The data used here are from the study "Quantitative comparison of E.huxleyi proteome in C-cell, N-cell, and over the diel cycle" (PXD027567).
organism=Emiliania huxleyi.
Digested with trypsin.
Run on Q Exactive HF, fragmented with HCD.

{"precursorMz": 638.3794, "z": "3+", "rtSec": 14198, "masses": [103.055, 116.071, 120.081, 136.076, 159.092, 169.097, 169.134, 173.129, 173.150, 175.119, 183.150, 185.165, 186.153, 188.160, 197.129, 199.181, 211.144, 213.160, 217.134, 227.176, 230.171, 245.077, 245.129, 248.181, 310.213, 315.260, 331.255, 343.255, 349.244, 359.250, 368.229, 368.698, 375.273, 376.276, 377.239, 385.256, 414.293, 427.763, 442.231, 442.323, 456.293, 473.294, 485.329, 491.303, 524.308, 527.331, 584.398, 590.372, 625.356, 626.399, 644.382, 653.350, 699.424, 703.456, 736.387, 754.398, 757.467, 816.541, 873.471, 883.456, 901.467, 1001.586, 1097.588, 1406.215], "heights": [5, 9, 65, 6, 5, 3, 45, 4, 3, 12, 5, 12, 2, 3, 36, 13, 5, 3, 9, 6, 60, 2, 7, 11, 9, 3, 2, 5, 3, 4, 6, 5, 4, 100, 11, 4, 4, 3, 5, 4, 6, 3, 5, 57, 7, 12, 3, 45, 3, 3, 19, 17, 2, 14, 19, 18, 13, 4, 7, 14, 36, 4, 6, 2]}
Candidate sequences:
- (+229.16)-FFETFPVILVDK(+229.16) [99%]
PTMs: a TMT 6/10/11-plex tag on the N-terminus and a TMT 6/10/11-plex tag on K12
Share of listed intensity explained: 77%
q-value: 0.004
Source protein: Photosystem II CP47 reaction center protein (psbB, Q4G3C5)
Location: 362-373
Protein's organism: Emiliania huxleyi
Peak labels:
- F immonium, 120.081
- internal PV-CO, 169.134
- internal VI-CO, 185.165
- internal PV, 197.129
- internal IL-CO, 199.181
- internal VI, 213.160
- internal FP-CO, 217.134
- internal IL, 227.176
- cleaved tag, 230.171
- internal FP, 245.129
- internal PVI, 310.213
- a1, 349.244
- y1-NH3, 359.250
- y1, 376.276
- b1, 377.239
- y2-H2O, 473.294
- y2, 491.303
- b2, 524.308
- y3, 590.372
- a3, 625.356
- b3, 653.350
- y4, 703.456
- b4-H2O, 736.387
- b4, 754.398
- y5, 816.541
- a5, 873.471
- b5-H2O, 883.456
- b5, 901.467
- b7, 1097.588